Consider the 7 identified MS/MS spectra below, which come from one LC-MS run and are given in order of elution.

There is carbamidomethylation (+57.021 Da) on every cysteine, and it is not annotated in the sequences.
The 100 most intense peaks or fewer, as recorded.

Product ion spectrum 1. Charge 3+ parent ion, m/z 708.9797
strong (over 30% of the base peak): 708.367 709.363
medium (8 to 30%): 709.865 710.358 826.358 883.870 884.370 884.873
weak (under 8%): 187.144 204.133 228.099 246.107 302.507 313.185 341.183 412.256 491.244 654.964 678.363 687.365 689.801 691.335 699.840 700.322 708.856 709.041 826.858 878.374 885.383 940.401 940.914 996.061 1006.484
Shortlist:
- SGTLDGSEEQDKSANDSAEGK (confidence 90%)
Mass error: +3.9 ppm | Share of listed intensity explained: 29% | Protein: Uncharacterized protein (100678448, A0A7M7LNY1)
What each peak is:
m/z 204.133: y2
m/z 228.099: b3-H2O
m/z 246.107: b3
m/z 341.183: b4-H2O
m/z 491.244: y5
m/z 689.801: y13++
m/z 826.358: y16++
m/z 826.858: y16++ isotope
m/z 878.374: y9
m/z 883.870: y17++
m/z 884.370: y17++ isotope
m/z 884.873: y17++ 2nd isotope
m/z 940.401: y18++
m/z 1006.484: y10

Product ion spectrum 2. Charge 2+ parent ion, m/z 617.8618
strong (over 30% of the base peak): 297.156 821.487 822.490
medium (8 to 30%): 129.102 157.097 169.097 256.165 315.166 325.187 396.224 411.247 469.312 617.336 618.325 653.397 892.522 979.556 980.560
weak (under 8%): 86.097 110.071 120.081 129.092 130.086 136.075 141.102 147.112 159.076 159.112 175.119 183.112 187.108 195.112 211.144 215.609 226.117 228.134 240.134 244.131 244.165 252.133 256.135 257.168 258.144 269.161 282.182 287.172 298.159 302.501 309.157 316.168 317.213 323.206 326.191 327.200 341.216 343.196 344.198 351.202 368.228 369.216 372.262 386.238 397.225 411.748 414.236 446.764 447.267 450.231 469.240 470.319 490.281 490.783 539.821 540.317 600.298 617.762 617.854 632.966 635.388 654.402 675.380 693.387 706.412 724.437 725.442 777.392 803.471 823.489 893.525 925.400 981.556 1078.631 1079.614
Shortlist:
- GVVSAPAPSPPKK (confidence 99%)
Mass error: +0.7 ppm | Share of listed intensity explained: 76% | Protein: Uncharacterized protein (100116625, A0A7M7G319)
What each peak is:
m/z 129.102: a2
m/z 130.086: y1-NH3
m/z 141.102: int. AP-CO
m/z 147.112: y1
m/z 157.097: b2
m/z 159.076: int. SA
m/z 159.112: int. VS-CO
m/z 169.097: int. AP
m/z 187.108: int. VS
m/z 195.112: int. PP
m/z 240.134: int. APA
m/z 256.165: b3
m/z 257.168: b3 isotope
m/z 258.144: int. VSA
m/z 323.206: int. PPK
m/z 325.187: b4-H2O
m/z 326.191: b4-H2O isotope
m/z 327.200: y6++
m/z 343.196: b4
m/z 344.198: b4 isotope
m/z 372.262: y3
m/z 386.238: a5
m/z 396.224: b5-H2O
m/z 397.225: b5-H2O isotope
m/z 411.247: y8++
m/z 411.748: y8++ isotope
m/z 414.236: b5
m/z 446.764: y9++
m/z 447.267: y9++ isotope
m/z 450.231: int. PAPSP
m/z 469.312: y4
m/z 470.319: y4 isotope
m/z 490.281: y10++
m/z 490.783: y10++ isotope
m/z 539.821: y11++
m/z 540.317: y11++ isotope
m/z 635.388: y6-H2O
m/z 653.397: y6
m/z 654.402: y6 isotope
m/z 724.437: y7
m/z 725.442: y7 isotope
m/z 803.471: y8-H2O
m/z 821.487: y8
m/z 822.490: y8 isotope
m/z 823.489: y8 2nd isotope
m/z 892.522: y9
m/z 893.525: y9 isotope
m/z 979.556: y10
m/z 980.560: y10 isotope
m/z 981.556: y10 2nd isotope
m/z 1078.631: y11

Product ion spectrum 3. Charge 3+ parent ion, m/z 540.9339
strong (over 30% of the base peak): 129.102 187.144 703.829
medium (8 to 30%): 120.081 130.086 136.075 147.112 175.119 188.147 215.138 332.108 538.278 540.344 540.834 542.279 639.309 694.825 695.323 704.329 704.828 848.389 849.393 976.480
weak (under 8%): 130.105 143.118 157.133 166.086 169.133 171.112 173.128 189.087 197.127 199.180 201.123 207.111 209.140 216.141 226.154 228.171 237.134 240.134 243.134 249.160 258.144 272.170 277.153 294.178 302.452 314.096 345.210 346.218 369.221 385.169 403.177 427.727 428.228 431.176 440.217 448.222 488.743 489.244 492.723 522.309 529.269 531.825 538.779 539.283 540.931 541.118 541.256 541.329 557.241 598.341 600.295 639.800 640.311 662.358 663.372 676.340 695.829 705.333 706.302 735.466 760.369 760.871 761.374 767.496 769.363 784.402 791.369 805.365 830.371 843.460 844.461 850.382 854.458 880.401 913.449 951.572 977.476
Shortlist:
- TLESDVKGDTSGHFK (confidence 99%)
Mass error: +0.5 ppm | Share of listed intensity explained: 64% | Protein: Annexin (100113651, A0A7M7GD71)
What each peak is:
m/z 120.081: Imm-F
m/z 129.102: y1-H2O
m/z 130.086: y1-NH3
m/z 130.105: y1-H2O isotope
m/z 147.112: y1
m/z 187.144: a2
m/z 188.147: a2 isotope
m/z 189.087: int. TS
m/z 197.127: b2-H2O
m/z 215.138: b2
m/z 216.141: b2 isotope
m/z 228.171: int. VK
m/z 243.134: int. LE
m/z 277.153: y2-NH3
m/z 294.178: y2
m/z 314.096: int. ESD-H2O
m/z 332.108: int. ESD
m/z 431.176: int. ESDV
m/z 488.743: y9++
m/z 489.244: y9++ isotope
m/z 529.269: y10-H2O++
m/z 538.278: y10++
m/z 538.779: y10++ isotope
m/z 539.283: y10++ 2nd isotope
m/z 540.931: p+++
m/z 639.309: y12++
m/z 676.340: y6
m/z 694.825: y13-H2O++
m/z 695.323: y13-H2O++ isotope
m/z 695.829: y13-H2O++ 2nd isotope
m/z 703.829: y13++
m/z 704.329: y13++ isotope
m/z 704.828: y13++ 2nd isotope
m/z 705.333: y13++ 3rd isotope
m/z 760.369: y14++
m/z 760.871: y14++ isotope
m/z 761.374: y14++ 2nd isotope
m/z 791.369: y7
m/z 830.371: y8-H2O
m/z 848.389: y8
m/z 849.393: y8 isotope
m/z 976.480: y9
m/z 977.476: y9 isotope

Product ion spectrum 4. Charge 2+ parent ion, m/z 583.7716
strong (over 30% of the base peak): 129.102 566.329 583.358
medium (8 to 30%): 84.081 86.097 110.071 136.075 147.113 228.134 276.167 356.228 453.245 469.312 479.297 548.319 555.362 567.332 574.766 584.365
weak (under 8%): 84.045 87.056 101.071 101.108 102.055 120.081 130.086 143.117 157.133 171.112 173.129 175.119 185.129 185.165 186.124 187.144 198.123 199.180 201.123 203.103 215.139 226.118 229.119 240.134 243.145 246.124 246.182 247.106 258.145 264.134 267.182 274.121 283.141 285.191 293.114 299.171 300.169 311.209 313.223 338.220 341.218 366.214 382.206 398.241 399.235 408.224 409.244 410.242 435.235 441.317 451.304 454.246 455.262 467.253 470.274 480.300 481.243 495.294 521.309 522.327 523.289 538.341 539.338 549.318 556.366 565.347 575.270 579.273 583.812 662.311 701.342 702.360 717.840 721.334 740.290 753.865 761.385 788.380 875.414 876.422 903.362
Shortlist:
- QYSSYEYVK (confidence 90%)
Mass error: -0.4 ppm | Share of listed intensity explained: 22%
What each peak is:
m/z 84.045: Imm-E-H2O
m/z 84.081: Imm-K-NH3
m/z 101.071: a1
m/z 101.108: Imm-K
m/z 102.055: Imm-E
m/z 129.102: y1-H2O
m/z 130.086: y1-NH3
m/z 136.075: Imm-Y
m/z 147.113: y1
m/z 246.182: y2
m/z 264.134: a2
m/z 274.121: b2-H2O
m/z 409.244: y3
m/z 574.766: p-H2O++
m/z 575.270: p-H2O++ isotope
m/z 701.342: y5
m/z 740.290: b6-H2O
m/z 788.380: y6
m/z 875.414: y7
m/z 876.422: y7 isotope

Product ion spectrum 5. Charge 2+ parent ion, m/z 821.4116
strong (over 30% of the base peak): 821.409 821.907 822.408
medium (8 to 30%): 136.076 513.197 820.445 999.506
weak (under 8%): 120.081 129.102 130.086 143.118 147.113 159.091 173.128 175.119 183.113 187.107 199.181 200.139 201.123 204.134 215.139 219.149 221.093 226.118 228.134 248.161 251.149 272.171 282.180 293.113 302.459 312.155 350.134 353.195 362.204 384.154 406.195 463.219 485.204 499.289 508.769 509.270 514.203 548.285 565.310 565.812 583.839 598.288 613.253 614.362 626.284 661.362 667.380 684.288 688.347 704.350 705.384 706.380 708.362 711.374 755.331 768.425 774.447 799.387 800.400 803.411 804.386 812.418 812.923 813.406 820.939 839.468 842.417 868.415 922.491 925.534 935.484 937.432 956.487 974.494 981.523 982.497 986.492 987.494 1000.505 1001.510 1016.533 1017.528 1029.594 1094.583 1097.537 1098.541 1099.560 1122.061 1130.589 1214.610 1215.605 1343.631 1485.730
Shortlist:
- YGYEIPVDTLCRR (confidence 90%)
Mass error: +6.4 ppm | Share of listed intensity explained: 68% | Protein: Proteasome subunit alpha type (100118195, A0A7M7G8I1)
What each peak is:
m/z 136.076: Imm-Y
m/z 175.119: y1
m/z 221.093: b2
m/z 312.155: int. PVD
m/z 350.134: int. GYE
m/z 384.154: b3
m/z 406.195: int. YEI
m/z 463.219: int. GYEI
m/z 485.204: a4
m/z 508.769: y8++
m/z 509.270: y8++ isotope
m/z 513.197: b4
m/z 514.203: b4 isotope
m/z 565.310: y9++
m/z 565.812: y9++ isotope
m/z 598.288: a5
m/z 626.284: b5
m/z 688.347: y5-NH3
m/z 705.384: y5
m/z 711.374: y11++
m/z 804.386: b7-H2O
m/z 821.409: p++
m/z 821.907: p++ isotope
m/z 822.408: p++ 2nd isotope
m/z 937.432: b8
m/z 999.506: y8-NH3
m/z 1000.505: y8-NH3 isotope
m/z 1001.510: y8-NH3 2nd isotope
m/z 1016.533: y8
m/z 1017.528: y8 isotope
Looks chimeric with: ISVEDLM[Oxidation]ATPAPPSAK (2+, m/z 821.92): y1 147.113, b2 201.123, y5 499.289, y7 667.380, y8 768.425, y9 839.468, y12 1214.610

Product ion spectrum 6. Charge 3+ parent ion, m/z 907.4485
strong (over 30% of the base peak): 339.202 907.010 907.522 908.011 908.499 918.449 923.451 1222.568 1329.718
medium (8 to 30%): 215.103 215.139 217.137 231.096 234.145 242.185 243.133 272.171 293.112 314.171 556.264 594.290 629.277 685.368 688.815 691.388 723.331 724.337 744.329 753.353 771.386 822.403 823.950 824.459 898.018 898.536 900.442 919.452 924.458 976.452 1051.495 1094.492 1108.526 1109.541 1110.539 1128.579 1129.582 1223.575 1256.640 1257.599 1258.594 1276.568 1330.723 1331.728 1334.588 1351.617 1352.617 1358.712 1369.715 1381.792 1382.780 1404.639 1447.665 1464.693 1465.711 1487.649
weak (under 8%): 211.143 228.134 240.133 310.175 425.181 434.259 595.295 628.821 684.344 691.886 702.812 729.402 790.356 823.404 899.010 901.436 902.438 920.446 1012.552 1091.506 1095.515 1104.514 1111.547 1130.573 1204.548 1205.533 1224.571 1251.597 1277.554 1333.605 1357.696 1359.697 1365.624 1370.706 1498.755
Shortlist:
- KPAQMQSFPLQLENGQTVECTVSK (confidence 99%)
Mass error: -2.7 ppm | Share of listed intensity explained: 44% | Protein: Protein argonaute-1 (A0A7M7Q9H8)
What each peak is:
m/z 211.143: int. PL
m/z 215.139: int. LE-CO
m/z 234.145: y2
m/z 243.133: int. LE
m/z 339.202: int. PLQ
m/z 434.259: y4
m/z 594.290: y5
m/z 595.295: y5 isotope
m/z 628.821: b11++
m/z 684.344: b6
m/z 685.368: b12++
m/z 723.331: y6
m/z 724.337: y6 isotope
m/z 771.386: b7
m/z 822.403: y7
m/z 823.404: y7 isotope
m/z 900.442: b8-H2O
m/z 918.449: b8
m/z 919.452: b8 isotope
m/z 923.451: y8
m/z 924.458: y8 isotope
m/z 1051.495: y9
m/z 1091.506: y10-NH3
m/z 1108.526: y10
m/z 1128.579: b10
m/z 1129.582: b10 isotope
m/z 1204.548: y11-H2O
m/z 1205.533: y11-NH3
m/z 1222.568: y11
m/z 1223.575: y11 isotope
m/z 1224.571: y11 2nd isotope
m/z 1256.640: b11
m/z 1333.605: y12-H2O
m/z 1334.588: y12-NH3
m/z 1351.617: y12
m/z 1352.617: y12 isotope
m/z 1369.715: b12
m/z 1447.665: y13-NH3
m/z 1464.693: y13
m/z 1498.755: b13

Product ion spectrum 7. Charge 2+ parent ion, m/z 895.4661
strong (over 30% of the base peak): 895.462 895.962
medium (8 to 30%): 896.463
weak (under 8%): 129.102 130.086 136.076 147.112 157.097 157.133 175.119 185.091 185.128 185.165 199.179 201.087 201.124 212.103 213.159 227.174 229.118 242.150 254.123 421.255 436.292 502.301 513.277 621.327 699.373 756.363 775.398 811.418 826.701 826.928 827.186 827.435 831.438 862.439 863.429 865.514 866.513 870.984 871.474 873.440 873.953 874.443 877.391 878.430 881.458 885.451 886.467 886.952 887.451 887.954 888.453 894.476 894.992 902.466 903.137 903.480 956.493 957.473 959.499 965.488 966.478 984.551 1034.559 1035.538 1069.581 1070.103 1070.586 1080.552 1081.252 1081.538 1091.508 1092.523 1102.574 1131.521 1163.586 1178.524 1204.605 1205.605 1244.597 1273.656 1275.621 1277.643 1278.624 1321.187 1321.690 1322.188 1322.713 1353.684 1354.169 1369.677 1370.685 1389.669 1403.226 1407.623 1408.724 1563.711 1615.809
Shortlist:
- NRLENEGATALAEVFR (confidence 90%)
Mass error: +3.2 ppm | Share of listed intensity explained: 74% | Protein: Ran-GTPase activating protein 1 C-terminal domain-containing protein (100122043, A0A7M7HD47)
What each peak is:
m/z 175.119: y1
m/z 254.123: b2-NH3
m/z 421.255: y3
m/z 513.277: b4
m/z 621.327: y5
m/z 756.363: b6
m/z 886.952: p-NH3++
m/z 887.451: p-NH3++ isotope
m/z 887.954: p-NH3++ 2nd isotope
m/z 888.453: p-NH3++ 3rd isotope
m/z 895.462: p++
m/z 895.962: p++ isotope
m/z 896.463: p++ 2nd isotope
m/z 1034.559: y10
m/z 1277.643: y12
m/z 1369.677: b13
m/z 1370.685: b13 isotope
m/z 1389.669: y13-NH3
m/z 1615.809: b15

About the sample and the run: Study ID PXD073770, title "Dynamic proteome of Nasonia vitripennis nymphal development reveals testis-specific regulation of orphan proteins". The analysed material came from Nasonia vitripennis. Proteins were cut into peptides with trypsin. Tandem mass spectra were obtained on Q Exactive HF.